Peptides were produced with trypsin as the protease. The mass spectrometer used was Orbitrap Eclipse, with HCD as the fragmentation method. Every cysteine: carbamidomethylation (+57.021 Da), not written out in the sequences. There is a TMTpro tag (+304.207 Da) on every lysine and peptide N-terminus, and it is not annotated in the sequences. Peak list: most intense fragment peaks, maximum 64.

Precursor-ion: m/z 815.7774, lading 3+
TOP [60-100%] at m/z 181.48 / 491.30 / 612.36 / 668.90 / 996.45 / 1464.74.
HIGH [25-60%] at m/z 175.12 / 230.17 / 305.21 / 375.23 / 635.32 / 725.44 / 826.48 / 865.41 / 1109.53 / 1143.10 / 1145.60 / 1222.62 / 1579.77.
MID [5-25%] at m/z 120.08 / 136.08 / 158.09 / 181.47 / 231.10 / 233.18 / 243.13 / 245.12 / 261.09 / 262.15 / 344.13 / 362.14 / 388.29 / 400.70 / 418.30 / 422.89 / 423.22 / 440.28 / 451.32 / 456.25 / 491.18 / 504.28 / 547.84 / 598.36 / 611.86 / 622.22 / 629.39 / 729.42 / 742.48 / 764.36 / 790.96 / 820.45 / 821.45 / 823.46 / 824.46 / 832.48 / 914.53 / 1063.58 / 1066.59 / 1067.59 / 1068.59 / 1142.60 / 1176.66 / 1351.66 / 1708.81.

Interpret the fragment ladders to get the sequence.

Given a precursor m/z of 815.7774 and a charge of 3+, the neutral mass equals 2444.310 Da.

y fragments, read from the C-terminus, starting with one water and one proton (19.018):
y1 175.12: +156.10 = R
y2 262.15: +87.03 = S
y3 375.23: +113.08 = L/I
y4 504.28: +129.05 = E
y5 635.32: +131.04 = M
y6 764.36: +129.04 = E
y7 865.41: +101.05 = T
y8 996.45: +131.04 = M
y9 1109.53: +113.08 = L/I
y10 1222.62: +113.09 = L/I
y11 1351.66: +129.04 = E
y12 1464.74: +113.08 = L/I
y13 1579.77: +115.03 = D
y14 1708.81: +129.04 = E
From: last y ion; to: whole peptide (MH+); difference: 736.51 = K(+304.21) with the terminal +304.21

The peptide matched here is KEDLELIMTEMEISR; its mass is calculated as 2444.315 Da. Caveat: nothing in these steps tells L from I.

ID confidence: 99%
Assigned peaks:
mz,ion
175.12,y1
262.15,y2
375.23,y3
504.28,y4
635.32,y5
764.36,y6
865.41,y7
996.45,y8
1109.53,y9
1222.62,y10
1351.66,y11
1464.74,y12
1579.77,y13
1708.81,y14
491.30,b3++
547.84,b4++
612.36,b5++
668.90,b6++
725.44,b7++
790.96,b8++
158.09,y1-NH3
245.12,y2-NH3
832.48,b9-H2O++
231.10,int(TE)
243.13,int(LE)
261.09,int(EM)
344.13,int(MTE-H2O)
362.14,int(MTE)
491.18,int(TEME)
305.21,cleaved tag